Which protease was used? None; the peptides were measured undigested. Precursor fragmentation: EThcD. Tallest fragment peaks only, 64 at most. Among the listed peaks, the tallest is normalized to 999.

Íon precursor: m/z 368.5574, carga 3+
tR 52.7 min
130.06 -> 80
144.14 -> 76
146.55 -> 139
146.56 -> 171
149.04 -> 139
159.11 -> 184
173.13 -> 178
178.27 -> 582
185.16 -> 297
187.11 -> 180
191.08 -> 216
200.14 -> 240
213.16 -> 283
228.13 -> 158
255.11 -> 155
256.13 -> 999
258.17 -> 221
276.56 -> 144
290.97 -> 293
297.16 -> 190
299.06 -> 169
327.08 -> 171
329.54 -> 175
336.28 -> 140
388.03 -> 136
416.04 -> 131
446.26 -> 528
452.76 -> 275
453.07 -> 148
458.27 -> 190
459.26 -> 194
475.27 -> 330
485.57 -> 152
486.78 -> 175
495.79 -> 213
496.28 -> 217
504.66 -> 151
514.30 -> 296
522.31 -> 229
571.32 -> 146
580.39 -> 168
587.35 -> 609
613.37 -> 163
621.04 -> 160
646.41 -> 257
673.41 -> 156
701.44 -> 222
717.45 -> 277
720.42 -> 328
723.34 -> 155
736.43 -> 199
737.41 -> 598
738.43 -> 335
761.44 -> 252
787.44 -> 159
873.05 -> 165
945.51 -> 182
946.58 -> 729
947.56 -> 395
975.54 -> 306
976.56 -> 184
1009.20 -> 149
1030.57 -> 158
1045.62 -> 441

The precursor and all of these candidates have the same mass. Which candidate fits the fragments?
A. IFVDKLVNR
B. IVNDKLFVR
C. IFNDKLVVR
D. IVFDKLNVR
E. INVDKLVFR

Select B (IVNDKLFVR).

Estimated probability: 0.99
Assigned peaks: 946.58 c8, 587.35 c5, 446.26 y7^2, 185.16 a2, 213.16 b2, 646.41 z5, 761.44 z6, 258.17 z2, 496.28 y8^2 13C, 495.79 y8^2, 459.26 c4, 486.78 y8-18^2